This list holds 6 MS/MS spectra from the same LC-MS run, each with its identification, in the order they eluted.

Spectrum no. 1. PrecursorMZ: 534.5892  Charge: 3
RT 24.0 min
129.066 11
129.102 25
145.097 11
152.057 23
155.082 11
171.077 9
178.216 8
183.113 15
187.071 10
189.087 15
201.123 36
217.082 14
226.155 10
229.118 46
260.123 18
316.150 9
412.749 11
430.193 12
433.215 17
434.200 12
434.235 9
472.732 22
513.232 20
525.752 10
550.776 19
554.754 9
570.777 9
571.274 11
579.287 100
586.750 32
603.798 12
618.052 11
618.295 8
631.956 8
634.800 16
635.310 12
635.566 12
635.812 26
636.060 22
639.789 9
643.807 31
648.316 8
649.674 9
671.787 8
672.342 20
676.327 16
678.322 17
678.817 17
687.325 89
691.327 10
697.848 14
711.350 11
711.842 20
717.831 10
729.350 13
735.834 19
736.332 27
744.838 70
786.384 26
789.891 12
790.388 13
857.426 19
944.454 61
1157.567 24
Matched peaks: [(434.235, "y4"), (672.342, "y6 +HT"), (786.384, "y7 +N"), (857.426, "y8 +A"), (944.454, "y9 +S"), (472.732, "y9^2"), (550.776, "y11^2 +GV"), (1157.567, "y12 +G"), (579.287, "y12^2"), (643.807, "y13^2 +E"), (687.325, "y14^2 +S"), (744.838, "y15^2 +D"), (229.118, "b2 +ID"), (316.150, "b3 +S"), (570.777, "y12-NH3^2"), (634.800, "y13-H2O^2"), (678.322, "y14-H2O^2"), (678.817, "y14-NH3^2"), (735.834, "y15-H2O^2"), (201.123, "a2"), (171.077, "internal TS-H2O"), (187.071, "internal EG"), (189.087, "internal TS"), (217.082, "internal SE"), (571.274, "y12-NH3^2 iso1"), (736.332, "y15-H2O^2 iso1")]
Best match: IDSEGGVSANHTSRAT
Match probability: 0.99
Modifications: none | Calculated mass: 1600.7441 Da | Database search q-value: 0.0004 | From protein: Peroxisomal multifunctional enzyme type 2 (HSD17B4, P51659)

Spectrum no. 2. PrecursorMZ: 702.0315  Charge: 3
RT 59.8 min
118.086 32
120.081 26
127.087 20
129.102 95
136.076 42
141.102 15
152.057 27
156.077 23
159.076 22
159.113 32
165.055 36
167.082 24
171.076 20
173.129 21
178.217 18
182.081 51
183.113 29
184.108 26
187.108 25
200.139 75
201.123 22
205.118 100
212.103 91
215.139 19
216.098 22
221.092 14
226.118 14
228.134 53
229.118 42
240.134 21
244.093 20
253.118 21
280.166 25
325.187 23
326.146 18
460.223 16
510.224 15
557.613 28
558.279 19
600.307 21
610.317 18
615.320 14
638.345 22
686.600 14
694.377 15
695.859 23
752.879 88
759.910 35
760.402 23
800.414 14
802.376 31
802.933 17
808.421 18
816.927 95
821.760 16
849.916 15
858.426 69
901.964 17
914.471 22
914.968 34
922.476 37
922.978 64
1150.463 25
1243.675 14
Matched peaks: [(118.086, "y1 +V"), (205.118, "y2 +S"), (460.223, "b4"), (802.376, "b7 +ENV"), (1243.675, "b11"), (695.859, "b12^2 +M[+15.9949]"), (752.879, "b13^2 +N"), (858.426, "b15^2 +PN"), (914.968, "b16^2 +I"), (187.108, "y2-H2O"), (849.916, "b15-NH3^2"), (325.187, "internal PNI"), (326.146, "internal NPN")]
Best match: AMKEENVKTVLM[+15.9949]NPNIASV
Match probability: 0.98
Modifications: oxidation on M12 | Calculated mass: 2103.0704 Da | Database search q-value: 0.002 | From protein: Carbamoyl-phosphate synthase [ammonia], mitochondrial (CPS1, P31327)

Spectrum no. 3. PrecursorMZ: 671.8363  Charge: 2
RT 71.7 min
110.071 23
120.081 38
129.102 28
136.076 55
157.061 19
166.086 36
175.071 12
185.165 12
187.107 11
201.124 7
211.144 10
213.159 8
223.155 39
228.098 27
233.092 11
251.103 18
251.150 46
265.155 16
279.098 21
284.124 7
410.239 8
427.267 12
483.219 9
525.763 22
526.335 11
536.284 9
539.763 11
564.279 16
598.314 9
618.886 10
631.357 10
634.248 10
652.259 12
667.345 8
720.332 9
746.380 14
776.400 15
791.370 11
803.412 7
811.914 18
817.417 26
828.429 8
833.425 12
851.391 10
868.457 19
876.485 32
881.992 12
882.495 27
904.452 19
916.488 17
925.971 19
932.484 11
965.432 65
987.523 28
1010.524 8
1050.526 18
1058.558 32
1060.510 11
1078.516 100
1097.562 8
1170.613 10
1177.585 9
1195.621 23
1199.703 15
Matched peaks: [(166.086, "y1 +F"), (265.155, "y2 +V"), (1010.524, "y9"), (1097.562, "y10 +S"), (175.071, "b2 +SS"), (652.259, "b7"), (851.391, "b9 +KA"), (965.432, "b10 +N"), (483.219, "b10^2"), (1078.516, "b11 +L"), (539.763, "b11^2"), (1177.585, "b12 +V"), (157.061, "b2-H2O"), (228.098, "b3-H2O"), (634.248, "b7-H2O"), (1060.510, "b11-H2O"), (1050.526, "a11"), (427.267, "internal KANL"), (120.081, "imm F")]
Best match: SSASDGFKANLVF
Match probability: 0.99
Modifications: none | Calculated mass: 1341.6565 Da | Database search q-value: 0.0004 | From protein: Sterol carrier protein 2 (SCP2, P22307)
Probable second peptide in the scan: YDLADQLHAAVGASRAAVDA (3+, m/z 672.01): b2 279.098, y9 817.417, y10 916.488, y11 987.523, y12 1058.558, y13 1195.621

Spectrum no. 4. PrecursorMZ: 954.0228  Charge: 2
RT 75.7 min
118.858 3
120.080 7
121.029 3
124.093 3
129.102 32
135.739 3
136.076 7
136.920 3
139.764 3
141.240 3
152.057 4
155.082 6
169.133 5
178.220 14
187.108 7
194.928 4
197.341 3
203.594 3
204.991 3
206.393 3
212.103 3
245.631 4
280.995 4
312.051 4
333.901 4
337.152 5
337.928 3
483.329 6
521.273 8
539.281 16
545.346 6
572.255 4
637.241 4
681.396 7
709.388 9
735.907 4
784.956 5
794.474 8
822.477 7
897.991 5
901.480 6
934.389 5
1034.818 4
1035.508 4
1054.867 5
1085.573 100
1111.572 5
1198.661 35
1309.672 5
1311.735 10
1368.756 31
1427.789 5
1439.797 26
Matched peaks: [(901.480, "y9"), (1085.573, "y11 +PS"), (1198.661, "y12 +L"), (1311.735, "y13 +L"), (1368.756, "y14 +G"), (1439.797, "y15 +A"), (539.281, "b5"), (709.388, "b7 +GL"), (822.477, "b8 +L"), (735.907, "b15^2"), (521.273, "b5-H2O"), (681.396, "a7"), (794.474, "a8"), (155.082, "internal GP"), (136.076, "imm Y")]
Best match: [-17.0265]-QDLKAGLLPSGPRPGYAAI
Match probability: 0.90
Modifications: cyclisation to pyroglutamate on the N-terminus | Calculated mass: 1906.0312 Da | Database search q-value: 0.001 | From protein: NADPH:adrenodoxin oxidoreductase, mitochondrial (FDXR, P22570)

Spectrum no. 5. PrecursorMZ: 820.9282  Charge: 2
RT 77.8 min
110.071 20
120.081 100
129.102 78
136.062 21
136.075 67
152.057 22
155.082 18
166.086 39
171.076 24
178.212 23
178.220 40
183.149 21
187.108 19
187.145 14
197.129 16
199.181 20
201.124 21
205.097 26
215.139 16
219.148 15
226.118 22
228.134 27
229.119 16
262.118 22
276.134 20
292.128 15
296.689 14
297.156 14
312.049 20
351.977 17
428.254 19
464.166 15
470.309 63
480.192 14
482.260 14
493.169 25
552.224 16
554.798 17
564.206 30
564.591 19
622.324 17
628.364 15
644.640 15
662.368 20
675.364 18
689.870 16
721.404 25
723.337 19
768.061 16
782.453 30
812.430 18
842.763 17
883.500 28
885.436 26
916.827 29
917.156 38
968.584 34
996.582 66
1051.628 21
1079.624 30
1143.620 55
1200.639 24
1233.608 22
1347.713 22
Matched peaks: [(166.086, "y1 +F"), (470.309, "b4"), (782.453, "b7 +PTN"), (883.500, "b8 +T"), (996.582, "b9 +L"), (1143.620, "b10 +M[+15.9949]"), (1200.639, "b11 +G"), (1347.713, "b12 +F"), (276.134, "y3-H2O"), (1079.624, "b10-CH4SO"), (968.584, "a9"), (262.118, "internal GFG"), (120.081, "imm F")]
Best match: VRTLPTNTLM[+15.9949]GFGAF
Match probability: 0.99
Modifications: oxidation on M10 | Calculated mass: 1639.8392 Da | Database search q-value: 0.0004 | From protein: Long-chain-fatty-acid--CoA ligase 1 (ACSL1, P33121)

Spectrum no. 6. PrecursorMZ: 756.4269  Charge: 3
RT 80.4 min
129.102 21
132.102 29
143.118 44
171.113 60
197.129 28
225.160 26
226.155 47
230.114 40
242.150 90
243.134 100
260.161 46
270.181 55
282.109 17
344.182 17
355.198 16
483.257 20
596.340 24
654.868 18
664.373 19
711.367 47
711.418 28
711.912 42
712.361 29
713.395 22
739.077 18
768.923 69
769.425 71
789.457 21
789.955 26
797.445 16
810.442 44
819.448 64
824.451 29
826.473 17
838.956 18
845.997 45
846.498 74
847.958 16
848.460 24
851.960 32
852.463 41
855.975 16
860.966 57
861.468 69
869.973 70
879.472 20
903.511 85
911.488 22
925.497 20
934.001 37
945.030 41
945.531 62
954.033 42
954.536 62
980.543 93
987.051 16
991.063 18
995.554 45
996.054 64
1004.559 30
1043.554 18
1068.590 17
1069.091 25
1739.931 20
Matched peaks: [(132.102, "y1 +L"), (260.161, "y2 +Q"), (171.113, "b2 +GL"), (270.181, "b3 +V"), (980.543, "b10"), (789.457, "b16^2"), (845.997, "b17^2 +I"), (903.511, "b18^2 +D"), (954.033, "b19^2 +T"), (1004.559, "b20^2 +T"), (1068.590, "b21^2 +Q"), (242.150, "y2-H2O"), (243.134, "y2-NH3"), (344.182, "y3-NH3"), (664.373, "b7-NH3"), (945.030, "b19-H2O^2"), (995.554, "b20-H2O^2"), (996.054, "b20-NH3^2"), (143.118, "a2"), (355.198, "internal PKE"), (483.257, "internal PKEGA"), (596.340, "internal PKEGAL"), (789.955, "b16^2 iso1"), (846.498, "b17^2 iso1"), (945.531, "b19-H2O^2 iso1"), (954.536, "b19^2 iso1"), (1069.091, "b21^2 iso1")]
Best match: GLVPKEGALDLSGLRAIDTTQL
Match probability: 0.90
Modifications: none | Calculated mass: 2266.2533 Da | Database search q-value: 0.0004 | From protein: Phosphoenolpyruvate carboxykinase [GTP], mitochondrial (PCK2, Q16822)

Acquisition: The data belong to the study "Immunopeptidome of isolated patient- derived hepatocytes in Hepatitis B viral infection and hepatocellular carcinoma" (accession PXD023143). Biological source: Homo sapiens. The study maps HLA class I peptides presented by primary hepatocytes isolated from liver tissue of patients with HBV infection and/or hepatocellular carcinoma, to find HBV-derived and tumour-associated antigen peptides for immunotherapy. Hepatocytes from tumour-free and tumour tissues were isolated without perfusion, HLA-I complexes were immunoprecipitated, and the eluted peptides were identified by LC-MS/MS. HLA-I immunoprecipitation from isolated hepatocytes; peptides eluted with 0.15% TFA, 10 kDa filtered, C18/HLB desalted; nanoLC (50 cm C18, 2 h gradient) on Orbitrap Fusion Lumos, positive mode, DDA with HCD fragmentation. Recorded for this sample: extract: HLA-I bound peptides (immunoprecipitation). Take into account that no protease digestion was applied to these peptides. The fragmentation method was HCD, and the measurements were made on Orbitrap Fusion Lumos.